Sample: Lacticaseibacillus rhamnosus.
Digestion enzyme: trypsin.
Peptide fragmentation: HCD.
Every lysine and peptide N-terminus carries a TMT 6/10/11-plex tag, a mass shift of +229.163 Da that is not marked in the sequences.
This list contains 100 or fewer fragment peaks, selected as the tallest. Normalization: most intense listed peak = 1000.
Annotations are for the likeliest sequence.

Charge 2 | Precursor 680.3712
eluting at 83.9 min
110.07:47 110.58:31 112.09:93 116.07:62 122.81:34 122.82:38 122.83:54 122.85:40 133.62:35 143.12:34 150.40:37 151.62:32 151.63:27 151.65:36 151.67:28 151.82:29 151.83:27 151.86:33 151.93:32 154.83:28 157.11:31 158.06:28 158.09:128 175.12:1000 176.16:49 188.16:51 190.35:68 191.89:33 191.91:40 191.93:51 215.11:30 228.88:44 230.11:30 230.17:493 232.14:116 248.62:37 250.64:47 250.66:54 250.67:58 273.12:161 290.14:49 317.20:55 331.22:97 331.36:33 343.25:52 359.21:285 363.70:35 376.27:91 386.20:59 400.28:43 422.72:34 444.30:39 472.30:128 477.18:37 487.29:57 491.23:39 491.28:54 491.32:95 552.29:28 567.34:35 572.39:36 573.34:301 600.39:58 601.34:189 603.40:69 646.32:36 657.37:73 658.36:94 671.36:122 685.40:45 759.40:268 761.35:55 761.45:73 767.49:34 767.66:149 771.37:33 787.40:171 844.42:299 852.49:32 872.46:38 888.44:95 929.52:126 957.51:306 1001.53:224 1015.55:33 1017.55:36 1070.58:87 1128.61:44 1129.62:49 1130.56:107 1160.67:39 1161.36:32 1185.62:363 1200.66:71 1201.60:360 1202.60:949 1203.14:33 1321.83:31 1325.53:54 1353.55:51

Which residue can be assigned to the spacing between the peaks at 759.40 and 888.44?
Delta = 129.04; match: glutamate (E) (residue mass 129.04).

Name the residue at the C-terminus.
Arginine, written R.

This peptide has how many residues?
A total of 10 residues.

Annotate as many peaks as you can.
175.12: y1+
230.17: tag ion
1185.62: b9+
957.51: b7+
573.34: y5+
844.42: b6+
359.21: b1+
759.40: y7+
1001.53: y9+
601.34: b3+
787.40: b5+
273.12: y2-NH3+
158.09: y1-NH3+
472.30: b2+
929.52: a7+
671.36: prec-H2O++
331.22: a1+
888.44: y8+
658.36: b4+
112.09: imm(R-NH3)
1070.58: b8+
386.20: y3-NH3+
290.14: y2+
444.30: a2+
157.11: y1-H2O+

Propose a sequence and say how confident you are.
  ELEGEGLIDR | almost certain, 99%